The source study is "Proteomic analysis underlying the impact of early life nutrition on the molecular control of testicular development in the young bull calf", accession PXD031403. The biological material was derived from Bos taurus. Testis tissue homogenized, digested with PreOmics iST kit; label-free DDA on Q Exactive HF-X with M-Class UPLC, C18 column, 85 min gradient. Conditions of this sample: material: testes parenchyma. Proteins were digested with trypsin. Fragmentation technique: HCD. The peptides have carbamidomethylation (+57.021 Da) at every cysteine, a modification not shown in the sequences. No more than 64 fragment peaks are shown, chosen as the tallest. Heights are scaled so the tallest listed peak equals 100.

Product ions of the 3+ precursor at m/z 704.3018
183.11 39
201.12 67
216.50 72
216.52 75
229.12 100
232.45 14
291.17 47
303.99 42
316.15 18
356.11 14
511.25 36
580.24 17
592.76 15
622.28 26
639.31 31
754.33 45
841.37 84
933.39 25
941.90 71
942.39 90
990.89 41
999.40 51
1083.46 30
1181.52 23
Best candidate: LDSADNHSSTGGQSDQGYGSK, 0.99
Molecular formula: C83H127N27O38 | Explained intensity: 72% | Backbone bonds with an ion: 10 of 20 | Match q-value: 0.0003 | Source protein: DENN domain containing 4C (DENND4C, F1N032) | Species: Bos taurus | Observed mass: 2109.884 Da
Peak identities: 201.12 a2 | 229.12 b2 | 291.17 y3 | 316.15 b3 | 511.25 y5 | 592.76 y12++ | 622.28 y6-NH3 | 639.31 y6 | 754.33 y7 | 841.37 y8 | 933.39 y19-NH3++ | 941.90 y19++ | 942.39 y19++ isotope | 990.89 y20-NH3++ | 999.40 y20++ | 1083.46 y11